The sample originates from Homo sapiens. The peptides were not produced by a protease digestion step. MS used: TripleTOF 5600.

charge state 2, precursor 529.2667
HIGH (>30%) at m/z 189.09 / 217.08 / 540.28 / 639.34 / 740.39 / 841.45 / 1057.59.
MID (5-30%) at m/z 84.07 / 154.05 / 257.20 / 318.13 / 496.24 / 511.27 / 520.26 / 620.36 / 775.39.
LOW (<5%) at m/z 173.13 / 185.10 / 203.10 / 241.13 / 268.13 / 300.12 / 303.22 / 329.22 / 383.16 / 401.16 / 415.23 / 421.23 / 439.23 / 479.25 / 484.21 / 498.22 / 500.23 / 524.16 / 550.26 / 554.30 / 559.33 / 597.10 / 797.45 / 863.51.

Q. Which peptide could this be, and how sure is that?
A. SETTVTRTY (confidence 99%)

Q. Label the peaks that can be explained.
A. 189.09 a2 | 217.08 b2 | 300.12 b3-18 | 318.13 b3 | 401.16 b4-18 | 421.23 y7(2+) | 439.23 y3 | 500.23 b5-18 | 520.26 prec-18(2+) | 540.28 y4 | 639.34 y5 | 740.39 y6 | 775.39 b7 | 841.45 y7

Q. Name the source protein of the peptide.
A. G-protein coupled receptor 3 (GPR3, P46089), residues 146 to 154.

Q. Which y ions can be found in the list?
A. y3, y4, y5, y6 and y7.

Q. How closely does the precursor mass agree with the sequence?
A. The computed m/z is 529.2617; the error is therefore +9.5 ppm.